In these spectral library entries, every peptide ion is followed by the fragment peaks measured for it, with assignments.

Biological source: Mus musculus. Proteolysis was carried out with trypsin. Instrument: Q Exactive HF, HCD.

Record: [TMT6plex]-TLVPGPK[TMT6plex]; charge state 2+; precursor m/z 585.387
{155.0814, 5} internal PG
{173.1496, 7}
{175.1188, 1}
{175.1564, 4}
{176.1596, 4}
{176.1657, 1}
{185.1645, 2}
{186.1529, 4}
{188.1598, 4}
{215.1388, 1}
{230.1702, 52} tag ion
{230.1763, 4}
{248.1806, 5}
{287.1914, 7}
{298.1755, 2}
{301.1859, 2}
{301.4287, 4}
{303.2225, 11} a1
{313.2068, 5}
{315.2023, 3}
{316.1990, 2}
{317.2028, 2}
{318.2122, 2}
{319.2092, 4}
{331.2173, 50} b1
{367.2288, 1}
{374.2245, 2}
{376.2752, 10} y1
{398.2397, 3}
{400.2751, 7}
{416.3064, 16} a2
{426.2909, 8} b2-18
{443.3181, 2}
{444.3016, 76} b2
{469.2764, 4}
{472.2870, 4}
{473.2840, 7}
{473.3282, 33} y2
{515.3752, 16} a3
{530.3498, 22} y3
{543.3702, 37} b3
{567.2985, 12}
{609.3922, 3} y4-18
{627.4026, 100} y4
{697.4459, 3} b5
{726.4713, 6} y5
{1012.6384, 2}
{1013.6420, 2}
{1015.6470, 3}
Assignment confidence: firm, 99%

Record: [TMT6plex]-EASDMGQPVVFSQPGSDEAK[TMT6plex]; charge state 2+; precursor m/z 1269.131
{120.0810, 4} immonium F
{138.0550, 4}
{159.9409, 4}
{169.1335, 16} internal PV-28
{173.1495, 5}
{176.1594, 9}
{188.1594, 5}
{195.6761, 4}
{197.1284, 17} internal PV
{222.7261, 4}
{230.1702, 95} tag ion
{230.1763, 7}
{247.1964, 4}
{248.1805, 22}
{250.5676, 4}
{296.1969, 6} internal PVV
{301.0818, 4}
{301.4284, 45}
{331.2173, 7} a1
{358.2284, 9}
{358.9778, 4}
{359.2119, 29} b1
{376.2751, 33} y1
{402.2543, 8} a2
{430.2501, 20} b2
{443.2650, 5} internal PVVF
{447.3116, 28} y2
{467.7482, 4}
{471.3123, 4}
{507.6855, 5}
{517.2822, 7} b3
{576.3550, 38} y3
{578.3967, 7}
{632.3088, 100} b4
{685.4814, 6}
{691.3810, 5} y4
{725.2196, 8}
{763.3487, 21} b5
{763.5090, 4}
{775.3604, 5}
{778.4139, 6} y5
{820.3705, 34} b6
{837.3958, 21}
{914.4759, 4} y7-18
{920.4338, 28} a7
{932.4880, 84} y7
{948.4298, 76} b7
{949.6991, 5}
{968.4263, 4}
{1028.5929, 4}
{1035.3953, 5}
{1046.3721, 5}
{1093.7371, 5}
{1144.5490, 15} b9
{1147.5754, 14} y9
{1147.6443, 5}
{1243.6143, 6} b10
{1275.5494, 5}
{1276.6299, 5} y10-18
{1282.2491, 4}
{1294.6425, 9} y10
{1365.2169, 5}
{1477.7197, 4} b12
{1589.8398, 5} y13
Assignment confidence: firm, 99%

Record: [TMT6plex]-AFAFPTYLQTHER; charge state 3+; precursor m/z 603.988
{120.0811, 75} immonium F
{136.0757, 67} immonium Y
{158.0923, 4} y1-17
{171.1131, 9} internal PT-28
{175.1190, 34} y1
{181.0972, 16} internal PT-18
{198.1779, 2}
{199.1078, 4} internal PT
{202.0862, 3}
{211.1192, 2} internal TH-28
{215.2070, 2}
{216.0449, 3}
{223.0866, 100}
{230.1703, 47} tag ion
{230.1764, 4}
{239.1139, 11} internal TH
{246.0549, 4}
{247.1077, 3}
{248.1809, 37}
{248.1875, 3}
{249.0659, 51}
{249.1597, 3}
{264.0655, 29}
{267.0764, 11}
{267.1093, 3} internal HE
{273.2122, 14} a1
{285.1195, 2}
{301.2069, 28} b1
{301.4224, 17}
{301.4329, 5}
{304.1613, 8} y2
{341.1130, 87}
{344.1608, 3}
{349.1608, 3}
{350.1458, 3}
{363.1766, 3}
{374.6906, 3}
{376.2754, 7}
{416.8793, 2}
{420.2809, 15} a2
{424.1935, 4} y3-17
{441.2209, 8} y3
{448.2759, 55} b2
{491.3183, 15} a3
{519.3132, 90} b3
{524.2543, 3} y4-18
{542.2683, 12} y4
{561.2712, 3}
{638.3884, 21} a4
{653.3003, 5} y5-17
{666.3817, 48} b4
{670.3259, 16} y5
{726.0230, 3}
{735.8529, 2}
{750.0083, 2}
{783.4111, 14} y6
{846.4732, 10} b6-18
{864.4846, 4} b6
{946.4753, 4} y7
{947.4752, 8}
{1047.5193, 4} y8
{1048.5247, 4} y8 13C
{1219.6942, 2}
{1374.9043, 2}
Assignment confidence: firm, 99%